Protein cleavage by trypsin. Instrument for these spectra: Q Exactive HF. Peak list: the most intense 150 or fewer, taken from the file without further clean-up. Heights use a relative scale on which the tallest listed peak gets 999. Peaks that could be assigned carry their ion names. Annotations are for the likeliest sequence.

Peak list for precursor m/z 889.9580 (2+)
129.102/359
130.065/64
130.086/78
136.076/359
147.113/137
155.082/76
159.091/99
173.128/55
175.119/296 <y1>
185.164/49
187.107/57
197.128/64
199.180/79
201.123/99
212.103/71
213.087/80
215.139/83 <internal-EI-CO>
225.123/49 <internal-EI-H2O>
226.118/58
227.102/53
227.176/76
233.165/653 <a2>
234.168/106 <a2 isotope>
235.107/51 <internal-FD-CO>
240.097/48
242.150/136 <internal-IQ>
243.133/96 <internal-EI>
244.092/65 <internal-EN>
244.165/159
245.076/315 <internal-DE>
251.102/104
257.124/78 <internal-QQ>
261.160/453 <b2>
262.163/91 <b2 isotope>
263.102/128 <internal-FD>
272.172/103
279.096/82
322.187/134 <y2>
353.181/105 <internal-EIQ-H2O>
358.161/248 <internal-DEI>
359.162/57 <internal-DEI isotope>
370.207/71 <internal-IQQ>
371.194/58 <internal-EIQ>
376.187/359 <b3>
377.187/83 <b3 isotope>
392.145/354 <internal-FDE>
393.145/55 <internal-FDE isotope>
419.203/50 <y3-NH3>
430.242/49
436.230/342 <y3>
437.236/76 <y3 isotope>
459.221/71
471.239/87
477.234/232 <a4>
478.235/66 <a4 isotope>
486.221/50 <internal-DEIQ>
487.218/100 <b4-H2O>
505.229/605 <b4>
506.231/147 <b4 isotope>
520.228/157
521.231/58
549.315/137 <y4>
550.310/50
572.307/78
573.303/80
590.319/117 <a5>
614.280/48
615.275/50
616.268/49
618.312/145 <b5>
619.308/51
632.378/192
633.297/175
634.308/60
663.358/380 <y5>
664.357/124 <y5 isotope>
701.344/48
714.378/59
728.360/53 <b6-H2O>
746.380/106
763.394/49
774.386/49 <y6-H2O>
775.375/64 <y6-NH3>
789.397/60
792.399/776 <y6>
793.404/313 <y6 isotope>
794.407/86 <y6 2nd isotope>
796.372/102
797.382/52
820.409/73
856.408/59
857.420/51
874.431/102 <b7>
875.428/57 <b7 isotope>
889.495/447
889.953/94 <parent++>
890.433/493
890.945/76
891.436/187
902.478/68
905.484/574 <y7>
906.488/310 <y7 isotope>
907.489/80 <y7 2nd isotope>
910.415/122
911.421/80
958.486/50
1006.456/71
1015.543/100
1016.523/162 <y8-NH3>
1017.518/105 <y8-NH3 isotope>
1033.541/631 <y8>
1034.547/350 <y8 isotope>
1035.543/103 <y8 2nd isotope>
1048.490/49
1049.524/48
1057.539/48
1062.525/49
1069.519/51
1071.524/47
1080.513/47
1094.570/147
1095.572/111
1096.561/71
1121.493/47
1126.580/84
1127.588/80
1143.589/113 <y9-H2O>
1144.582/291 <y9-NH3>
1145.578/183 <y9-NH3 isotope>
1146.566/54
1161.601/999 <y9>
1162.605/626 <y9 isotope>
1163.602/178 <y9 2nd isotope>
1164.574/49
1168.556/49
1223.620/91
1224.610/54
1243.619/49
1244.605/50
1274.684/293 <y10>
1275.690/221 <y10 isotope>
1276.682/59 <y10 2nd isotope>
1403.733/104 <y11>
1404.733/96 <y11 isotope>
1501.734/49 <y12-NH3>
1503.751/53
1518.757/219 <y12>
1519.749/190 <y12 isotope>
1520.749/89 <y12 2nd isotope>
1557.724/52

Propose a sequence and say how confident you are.
IFDEIQQIENINFR, very strong, 99%

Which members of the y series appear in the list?
y1, y2, y3, y4, y5, y6, y7, y8, y9, y10, y11 and y12.

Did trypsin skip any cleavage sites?
There are none.

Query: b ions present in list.
b2, b3, b4, b5 and b7.

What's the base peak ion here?
At m/z 1161.601 the ion is y9, which denotes the last 9 residues (QQIENINFR), charge 1+.